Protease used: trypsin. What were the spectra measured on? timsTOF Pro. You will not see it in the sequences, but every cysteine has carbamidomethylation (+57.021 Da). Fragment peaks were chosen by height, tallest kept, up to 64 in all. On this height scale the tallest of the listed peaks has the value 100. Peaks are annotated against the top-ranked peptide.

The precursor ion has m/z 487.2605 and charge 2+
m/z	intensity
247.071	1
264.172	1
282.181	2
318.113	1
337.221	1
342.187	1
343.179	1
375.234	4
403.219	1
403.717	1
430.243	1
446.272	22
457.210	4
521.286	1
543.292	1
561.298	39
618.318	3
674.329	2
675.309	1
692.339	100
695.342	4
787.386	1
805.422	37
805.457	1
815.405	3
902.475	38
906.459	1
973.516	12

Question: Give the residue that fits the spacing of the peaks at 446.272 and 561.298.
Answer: Observed 115.026, residue mass 115.027, matched to aspartate (D).

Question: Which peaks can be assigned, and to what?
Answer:
y3 +LSR: 375.23
y4 +A: 446.27
y5 +D: 561.30
y6 +M: 692.34
y7 +I: 805.42
y7 2+: 403.22
y8 +P: 902.48
b3 +API: 282.18
y5-H2O: 543.29
y6-H2O: 674.33
y6-NH3: 675.31
b3-H2O: 264.17
prec: 973.52
int(MDA): 318.11
int(PIM): 342.19
int(PIMD): 457.21

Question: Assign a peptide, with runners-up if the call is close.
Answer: APIMDALSR
Posterior probability: 99%